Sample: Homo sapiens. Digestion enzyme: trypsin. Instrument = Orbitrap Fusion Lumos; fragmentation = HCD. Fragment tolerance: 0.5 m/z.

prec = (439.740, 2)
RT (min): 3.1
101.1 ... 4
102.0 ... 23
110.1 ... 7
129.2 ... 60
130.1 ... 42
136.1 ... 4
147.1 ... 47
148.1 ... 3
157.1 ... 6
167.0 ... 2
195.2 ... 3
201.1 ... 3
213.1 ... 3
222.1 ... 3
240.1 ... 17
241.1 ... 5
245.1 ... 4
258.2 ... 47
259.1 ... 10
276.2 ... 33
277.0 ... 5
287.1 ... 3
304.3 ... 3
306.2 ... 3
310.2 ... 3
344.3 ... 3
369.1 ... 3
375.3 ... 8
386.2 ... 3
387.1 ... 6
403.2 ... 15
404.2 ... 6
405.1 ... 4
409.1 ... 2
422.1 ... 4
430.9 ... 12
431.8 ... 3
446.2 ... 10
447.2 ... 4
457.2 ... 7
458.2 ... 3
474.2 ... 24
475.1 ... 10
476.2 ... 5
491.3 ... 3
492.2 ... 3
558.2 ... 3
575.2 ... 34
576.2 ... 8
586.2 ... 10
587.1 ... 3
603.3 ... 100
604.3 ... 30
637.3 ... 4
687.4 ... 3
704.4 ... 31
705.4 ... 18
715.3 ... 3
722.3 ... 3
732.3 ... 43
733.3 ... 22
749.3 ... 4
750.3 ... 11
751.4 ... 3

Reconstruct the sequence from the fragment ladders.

The 2+ precursor at m/z 439.740 corresponds to a neutral mass of 877.465 Da.

y ladder as read from the C-terminus, with water plus a proton (19.018) as the base:
y1 147.1: +128.1 = K/Q
y3 405.1: +258.0 = a mass that would fit E + E
y5 575.2: +170.1 = a gap that could be A + V, or G + L/I
y6 722.3: +147.1 = F
From the last y ion to the whole peptide (MH+): 156.2 = R

b series | from N-terminus | start H+ (1.007):
b2 304.3: +303.3 = a gap that could be F + R, or M(+15.99) + R
b3 403.2: +98.9 = V
b4 474.2: +71.0 = A
b5 603.3: +129.1 = E
b6 732.3: +129.0 = E
The last b ion falls 128.2 short of MH+ minus water, which corresponds to K/Q

The match is RFVAEEK (calculated mass 877.466 Da). Telling K from Q takes more than these masses.

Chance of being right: 0.99
Assignments:
m/z 129.2: a1 or y1-H2O
m/z 147.1: y1
m/z 258.2: y2-H2O
m/z 276.2: y2 or a2
m/z 287.1: b2-NH3
m/z 304.3: b2
m/z 375.3: a3
m/z 386.2: b3-NH3
m/z 387.1: y3-H2O
m/z 403.2: b3
m/z 405.1: y3
m/z 430.9: precursor-H2O++
m/z 446.2: a4
m/z 457.2: b4-NH3
m/z 474.2: b4
m/z 575.2: y5
m/z 576.2: y5 isotope
m/z 586.2: b5-NH3
m/z 587.1: b5-NH3 isotope
m/z 603.3: b5
m/z 604.3: b5 isotope
m/z 715.3: b6-NH3
m/z 722.3: y6
m/z 732.3: b6
m/z 733.3: b6 isotope